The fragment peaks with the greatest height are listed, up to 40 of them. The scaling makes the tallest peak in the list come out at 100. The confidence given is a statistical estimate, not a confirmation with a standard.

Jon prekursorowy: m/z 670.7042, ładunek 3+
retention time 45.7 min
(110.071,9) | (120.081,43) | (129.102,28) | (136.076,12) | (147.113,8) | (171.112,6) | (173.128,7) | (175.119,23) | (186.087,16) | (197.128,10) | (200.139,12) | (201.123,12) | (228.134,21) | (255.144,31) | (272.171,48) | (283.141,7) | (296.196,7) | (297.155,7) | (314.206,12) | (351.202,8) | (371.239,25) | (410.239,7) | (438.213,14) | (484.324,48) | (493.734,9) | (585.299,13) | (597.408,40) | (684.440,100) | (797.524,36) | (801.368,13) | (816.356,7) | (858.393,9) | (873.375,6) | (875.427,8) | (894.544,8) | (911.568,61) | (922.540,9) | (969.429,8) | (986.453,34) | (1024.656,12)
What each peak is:
m/z 175.119: y1 +R
m/z 272.171: y2 +P
m/z 371.239: y3 +V
m/z 484.324: y4 +L
m/z 597.408: y5 +L
m/z 684.440: y6 +S
m/z 797.524: y7 +L
m/z 911.568: y8 +N
m/z 1024.656: y9 +I
m/z 171.112: b2 +LG
m/z 585.299: b6
m/z 801.368: b8 +SE
m/z 858.393: b9 +G
m/z 986.453: b10 +Q
m/z 493.734: b10++
m/z 255.144: y2-NH3
m/z 894.544: y8-NH3
m/z 969.429: b10-NH3
m/z 173.128: int(LS-CO)
m/z 186.087: int(GQ)
m/z 197.128: int(VP)
m/z 200.139: int(IN-CO)
m/z 201.123: int(LS)
m/z 228.134: int(IN)
m/z 296.196: int(LSL-H2O)
m/z 314.206: int(LSL)
Peptide call: LGNKGDSEGQINLSLLVPR, secure, 99%
Mods: none
Monoisotopic mass: 2009.0906 Da
Mass error: +0.1 ppm
Matched intensity: 78%
Cleavages seen: 13 of 18
Measured neutral mass: 2009.091 Da
Stretches of unproven order: L1-G2, N3-D6, S7-E8

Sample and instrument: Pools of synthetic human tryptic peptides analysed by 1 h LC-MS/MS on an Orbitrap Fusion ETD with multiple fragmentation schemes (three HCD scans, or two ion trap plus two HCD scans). The experiment used HCD for fragmentation. Material: synthetic peptides.